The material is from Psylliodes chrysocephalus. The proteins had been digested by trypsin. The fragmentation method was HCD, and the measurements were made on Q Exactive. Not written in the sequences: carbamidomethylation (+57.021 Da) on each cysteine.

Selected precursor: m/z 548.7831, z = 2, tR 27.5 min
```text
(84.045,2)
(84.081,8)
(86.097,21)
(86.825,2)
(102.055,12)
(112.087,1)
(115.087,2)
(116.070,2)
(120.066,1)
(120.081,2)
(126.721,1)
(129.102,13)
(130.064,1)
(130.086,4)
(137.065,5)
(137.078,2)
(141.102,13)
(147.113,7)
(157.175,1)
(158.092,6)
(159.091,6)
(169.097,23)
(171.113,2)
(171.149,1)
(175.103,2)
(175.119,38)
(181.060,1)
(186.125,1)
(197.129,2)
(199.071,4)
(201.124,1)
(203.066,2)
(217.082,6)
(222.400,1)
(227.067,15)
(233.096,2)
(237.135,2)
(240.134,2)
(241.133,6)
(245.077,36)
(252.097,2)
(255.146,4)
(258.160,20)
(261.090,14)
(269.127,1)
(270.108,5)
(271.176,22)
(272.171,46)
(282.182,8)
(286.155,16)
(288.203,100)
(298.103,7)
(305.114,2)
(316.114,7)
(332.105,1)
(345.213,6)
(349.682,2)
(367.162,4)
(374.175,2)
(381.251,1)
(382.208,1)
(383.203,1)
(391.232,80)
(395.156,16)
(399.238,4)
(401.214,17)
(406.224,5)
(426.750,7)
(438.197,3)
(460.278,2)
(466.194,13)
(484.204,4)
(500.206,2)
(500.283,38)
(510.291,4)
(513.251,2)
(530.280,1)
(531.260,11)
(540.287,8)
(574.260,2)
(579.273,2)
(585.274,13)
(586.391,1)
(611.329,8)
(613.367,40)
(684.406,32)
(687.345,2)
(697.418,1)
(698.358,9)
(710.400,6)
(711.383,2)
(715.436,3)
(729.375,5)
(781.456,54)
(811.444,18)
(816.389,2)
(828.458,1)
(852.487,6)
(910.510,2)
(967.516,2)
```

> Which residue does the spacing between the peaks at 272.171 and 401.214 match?
Delta = 129.043; match: glutamate (E) (residue mass 129.043).

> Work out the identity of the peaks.
175.119 [y1], 272.171 [y2], 401.214 [y3], 500.283 [y4], 613.367 [y5], 684.406 [y6], 781.456 [y7], 391.232 [y7 2+], 852.487 [y8], 426.750 [y8 2+], 967.516 [y9], 245.077 [b2], 316.114 [b3], 484.204 [b5], 158.092 [y1-NH3], 255.146 [y2-NH3], 383.203 [y3-H2O], 227.067 [b2-H2O], 298.103 [b3-H2O], 395.156 [b4-H2O], 466.194 [b5-H2O], 579.273 [b6-H2O], 102.055 [a1], 217.082 [a2], 141.102 [internal AP-CO], 169.097 [internal AP], 240.134 [internal APA], 282.182 [internal PAL], 381.251 [internal PALV], 510.291 [internal PALVE], 84.045 [E-H2O immonium], 86.097 [L/I immonium], 112.087 [R-NH3 immonium]

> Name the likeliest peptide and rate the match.
EDAPALVEPR (confidence 0.99)
Further peaks fit a co-eluting peptide: KMNAEIEIELKPTK [z=3] - 147.113 [y1], 345.213 [y3], 586.391 [y5], 687.345 [b6], 715.436 [y6], 816.389 [b7]